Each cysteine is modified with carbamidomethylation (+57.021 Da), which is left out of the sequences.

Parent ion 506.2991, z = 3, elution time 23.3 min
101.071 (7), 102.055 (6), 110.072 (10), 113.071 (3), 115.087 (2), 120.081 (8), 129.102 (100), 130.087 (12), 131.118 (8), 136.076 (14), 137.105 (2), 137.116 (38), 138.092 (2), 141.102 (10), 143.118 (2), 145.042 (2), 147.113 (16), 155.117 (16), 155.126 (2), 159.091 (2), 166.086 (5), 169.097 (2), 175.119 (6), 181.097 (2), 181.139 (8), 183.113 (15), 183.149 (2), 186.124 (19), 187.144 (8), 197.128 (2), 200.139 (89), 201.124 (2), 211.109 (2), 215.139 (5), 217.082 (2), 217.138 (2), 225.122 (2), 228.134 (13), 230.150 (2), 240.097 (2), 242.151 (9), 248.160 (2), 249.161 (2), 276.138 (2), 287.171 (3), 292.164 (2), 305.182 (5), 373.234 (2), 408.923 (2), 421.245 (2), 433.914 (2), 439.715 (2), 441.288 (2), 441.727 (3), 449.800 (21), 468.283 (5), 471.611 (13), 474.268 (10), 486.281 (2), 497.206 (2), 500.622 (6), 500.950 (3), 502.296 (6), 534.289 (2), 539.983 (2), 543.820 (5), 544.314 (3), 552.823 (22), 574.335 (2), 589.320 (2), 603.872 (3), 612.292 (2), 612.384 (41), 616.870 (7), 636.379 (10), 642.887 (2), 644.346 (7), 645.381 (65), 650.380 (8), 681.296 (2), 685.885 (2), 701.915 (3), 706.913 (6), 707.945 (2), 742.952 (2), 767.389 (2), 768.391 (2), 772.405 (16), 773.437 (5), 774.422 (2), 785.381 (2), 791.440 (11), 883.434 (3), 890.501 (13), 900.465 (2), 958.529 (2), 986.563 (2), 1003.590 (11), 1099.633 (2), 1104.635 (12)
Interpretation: NIGKTLVTRTQGTK
ID confidence: firm, 99%
Chemical formula: C64H117N21O21
Intensity explained: 52%
Order taken from the database: T8-R9, T10-Q11
Peak identities: 101.071: Imm-Q, 129.102: y1-H2O, 130.087: y1-NH3, 147.113: y1, 200.139: a2, 211.109: b2-NH3, 228.134: b2, 230.150: y2-H2O, 248.160: y2, 287.171: y3-H2O, 305.182: y3, 468.283: y13^3, 500.622: parent-NH3^3, 502.296: y9^2, 534.289: y5, 543.820: y10-H2O^2, 544.314: y10-NH3^2, 552.823: y10^2, 616.870: y11^2, 636.379: y12-H2O^2, 645.381: y12^2, 685.885: b13^2, 701.915: y13^2, 791.440: y7, 890.501: y8, 986.563: y9-NH3, 1003.590: y9, 1104.635: y10

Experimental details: The sample derives from Homo sapiens. Digestion of the proteins employed trypsin. Fragmentation = HCD.